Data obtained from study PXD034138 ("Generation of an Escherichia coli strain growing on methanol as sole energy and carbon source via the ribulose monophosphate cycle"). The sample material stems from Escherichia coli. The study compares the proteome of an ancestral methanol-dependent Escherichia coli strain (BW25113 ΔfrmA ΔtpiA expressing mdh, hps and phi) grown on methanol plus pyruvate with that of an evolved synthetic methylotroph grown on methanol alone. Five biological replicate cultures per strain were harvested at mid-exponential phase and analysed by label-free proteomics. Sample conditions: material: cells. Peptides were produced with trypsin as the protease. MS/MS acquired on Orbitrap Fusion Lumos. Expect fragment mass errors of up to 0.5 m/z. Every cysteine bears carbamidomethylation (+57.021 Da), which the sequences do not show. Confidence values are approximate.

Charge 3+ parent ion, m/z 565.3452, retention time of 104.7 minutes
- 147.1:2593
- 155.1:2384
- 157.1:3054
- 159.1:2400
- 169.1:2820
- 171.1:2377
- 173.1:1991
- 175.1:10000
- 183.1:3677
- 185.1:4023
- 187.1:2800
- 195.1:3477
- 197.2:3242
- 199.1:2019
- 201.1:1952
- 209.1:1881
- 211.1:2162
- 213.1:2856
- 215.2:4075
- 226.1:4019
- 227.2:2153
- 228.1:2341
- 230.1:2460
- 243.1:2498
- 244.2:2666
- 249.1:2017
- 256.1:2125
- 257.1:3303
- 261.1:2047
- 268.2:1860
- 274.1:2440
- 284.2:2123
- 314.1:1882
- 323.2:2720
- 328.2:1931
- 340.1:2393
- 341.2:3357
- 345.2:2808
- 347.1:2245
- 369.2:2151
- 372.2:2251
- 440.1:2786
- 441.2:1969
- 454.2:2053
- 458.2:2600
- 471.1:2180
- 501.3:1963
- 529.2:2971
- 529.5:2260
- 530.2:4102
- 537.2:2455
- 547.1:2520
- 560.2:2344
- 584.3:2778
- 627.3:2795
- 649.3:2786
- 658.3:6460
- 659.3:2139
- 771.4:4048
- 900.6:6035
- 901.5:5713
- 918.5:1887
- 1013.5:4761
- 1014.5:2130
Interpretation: LPKDVKIEIEAIAVR, probability 80%; else LPKDVKLEIEAIAVR, probability 20%
The sequence fits with Ile and with Leu.
Assigned peaks for the leading candidate:
157.1	y1-18
173.1	y3^2
175.1	y1
183.1	a2
211.1	b2
257.1	y2-17
274.1	y2
328.2	y3-17
341.2	b6^2
345.2	y3
454.2	b4
458.2	y4
529.2	y5
658.3	y6
659.3	y6 M+1
771.4	y7
900.6	y8
1013.5	y9
1014.5	y9 M+1